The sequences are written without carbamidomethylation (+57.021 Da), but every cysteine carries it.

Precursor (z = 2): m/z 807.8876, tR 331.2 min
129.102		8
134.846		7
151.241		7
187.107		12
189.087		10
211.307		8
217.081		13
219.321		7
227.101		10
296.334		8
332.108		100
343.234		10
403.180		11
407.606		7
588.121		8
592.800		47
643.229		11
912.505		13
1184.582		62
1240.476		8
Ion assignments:
ion	m/z
y3 +PVK	343.234
y10	1184.582
y10++	592.800
b2 +SE	217.081
b3 +D	332.108
y1-H2O	129.102
a2	189.087
int PE	227.101
Interpretation: SEDVPEDWDAKPVK (90%)
Chemical formula: C71H107N17O26
Theoretical neutral mass: 1613.7573 Da
Mass error: +2.1 ppm
Explained intensity: 71%
Bond coverage: 4 of 13
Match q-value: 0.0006

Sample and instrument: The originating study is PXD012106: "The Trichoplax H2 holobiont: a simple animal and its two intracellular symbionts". organism=Trichoplax sp. H2. Sample details: material: whole animals. The protein sample was treated with trypsin for digestion. MS2 spectra: HCD, acquired on Q Exactive.